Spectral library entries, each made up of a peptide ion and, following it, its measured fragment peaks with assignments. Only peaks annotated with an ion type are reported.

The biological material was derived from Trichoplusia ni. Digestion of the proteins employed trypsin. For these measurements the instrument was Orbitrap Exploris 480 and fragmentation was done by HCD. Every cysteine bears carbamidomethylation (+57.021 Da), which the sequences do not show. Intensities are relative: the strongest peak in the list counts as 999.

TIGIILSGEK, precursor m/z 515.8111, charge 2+
129.102 182 = y1-H2O+
130.086 118 = y1-NH3+
143.118 73 = IG-CO internal
147.113 183 = y1+
171.113 27 = IG internal
187.144 999 = a2+
215.139 113 = b2+
258.144 48 = y2-H2O+
272.161 70 = b3+
276.156 36 = y2+
284.197 68 = IGI internal
333.176 40 = y3+
371.229 20 = y7-H2O++
387.188 49 = LSGE internal
402.198 49 = y4-H2O+
420.208 147 = y4+
507.297 26 = p-NH3++
533.292 104 = y5+
646.378 160 = y6+
759.466 30 = y7+
816.483 539 = y8+
Probability correct: 0.99

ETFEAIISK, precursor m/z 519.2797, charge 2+
120.081 999 = immonium F
129.102 211 = y1-H2O+
130.086 128 = y1-NH3+
147.113 279 = y1+
185.129 38 = AI internal
203.102 155 = a2+
213.087 138 = b2-H2O+
216.135 70 = y2-H2O+
221.128 77 = TF-CO internal
231.097 57 = b2+
234.144 502 = y2+
249.123 104 = TF internal
277.119 176 = FE internal
296.160 32 = EAI-H2O internal
298.213 37 = AII internal
314.172 100 = EAI internal
347.229 341 = y3+
348.155 151 = FEA internal
360.155 80 = b3-H2O+
460.314 110 = y4+
461.240 33 = FEAI internal
489.198 79 = b4-H2O+
531.349 390 = y5+
560.236 63 = b5-H2O+
642.381 137 = y6-H2O+
660.392 398 = y6+
807.458 167 = y7+
Probability correct: 0.99

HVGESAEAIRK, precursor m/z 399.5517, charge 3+
129.102 138 = y1-H2O+
209.140 450 = a2+
237.134 499 = b2+
244.171 175 = y4++
286.187 85 = y2-NH3+
294.157 112 = b3+
299.688 318 = y5-H2O++
303.214 111 = y2+
395.204 83 = a4+
416.297 348 = y3+
423.198 375 = b4+
487.335 999 = y4+
492.220 459 = b5-H2O+
510.230 528 = b5+
553.272 151 = a6+
563.257 239 = b6-H2O+
581.267 418 = b6+
598.367 286 = y5-H2O+
616.377 883 = y5+
687.414 166 = y6+
710.311 106 = b7+
774.446 153 = y7+
Probability correct: 0.99

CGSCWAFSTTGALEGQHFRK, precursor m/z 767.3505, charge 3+
120.081 400 = immonium F
129.102 85 = y1-H2O+
133.043 598 = a1+
159.092 235 = immonium W
190.064 208 = a2+
191.117 167 = AF-CO internal
218.059 726 = b2+
219.113 106 = AF internal
230.113 66 = TGA internal
230.129 110 = WA-CO internal
248.070 197 = SC internal
258.124 174 = WA internal
277.098 66 = a3+
287.081 332 = b3-H2O+
294.176 68 = y4++
303.214 164 = y2+
305.091 977 = b3+
319.123 231 = CW-CO internal
347.117 197 = CW internal
386.713 124 = y6++
418.155 299 = CWA internal
434.149 91 = SCW internal
437.126 131 = a4+
447.111 186 = b4-H2O+
450.282 259 = y3+
451.236 103 = y7++
465.122 232 = b4+
505.186 71 = SCWA internal
507.778 144 = y8++
543.298 67 = y9++
571.807 263 = y10++
587.343 347 = y4+
622.331 300 = y11++
623.205 168 = a5+
651.204 78 = b5+
663.851 81 = y12-H2O++
672.856 313 = y12++
694.247 64 = a6+
704.232 81 = b6-H2O+
707.367 97 = y13-H2O++
715.402 97 = y5+
716.371 681 = y13++
722.241 200 = b6+
761.681 65 = p-NH3+++
762.009 111 = p-NH3+++ 13C
772.421 874 = y6+
780.901 61 = y14-H2O++
789.905 964 = y14++
816.420 63 = y15-H2O++
825.424 999 = y15++
884.444 88 = y7-NH3+
901.463 912 = y7+
909.955 169 = y16-NH3++
918.464 569 = y16++
998.478 205 = y17++
1014.546 654 = y8+
1041.993 163 = y18++
1070.506 101 = y19++
1085.586 294 = y9+
1142.607 899 = y10+
1226.639 62 = y11-NH3+
1243.653 494 = y11+
1344.703 327 = y12+
1431.738 406 = y13+
1578.809 160 = y14+
1649.844 96 = y15+
Probability correct: 0.99

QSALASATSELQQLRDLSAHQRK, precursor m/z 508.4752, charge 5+
129.102 550 = y1-H2O+
131.082 292 = SA-CO internal
147.113 170 = y1+
157.133 342 = AL-CO internal
159.077 328 = SA internal
161.092 247 = TS-CO internal
171.077 319 = TS-H2O internal
185.129 184 = AL internal
189.087 573 = TS internal
199.071 109 = b2-NH3+
216.097 121 = b2+
217.082 324 = SE internal
272.161 138 = SAL internal
284.670 282 = y4++
287.135 242 = b3+
363.703 155 = y6++
382.209 255 = b4-H2O+
400.219 151 = b4+
420.246 288 = y7++
431.273 191 = y3+
453.245 291 = b5-H2O+
471.257 139 = b5+
493.940 427 = y12+++
513.275 257 = QLRD internal
531.639 776 = y13+++
540.276 492 = b6-H2O+
555.810 140 = y9++
558.288 153 = b6+
568.333 355 = y4+
574.649 355 = y14+++
603.663 866 = y15+++
611.319 137 = b7-H2O+
612.349 107 = y10++
612.848 126 = y10++ 13C
637.349 315 = y16+++
639.370 162 = y5+
667.867 183 = y11-NH3++
676.383 519 = y11++
726.400 257 = y6+
731.905 142 = y12-NH3++
740.412 873 = y12++
788.437 141 = y13-NH3++
796.954 999 = y13++
852.968 157 = y14-NH3++
861.474 528 = y14++
896.479 196 = y15-NH3++
904.991 317 = y15++
905.491 538 = y15++ 13C
954.514 144 = y8+
Probability correct: 0.99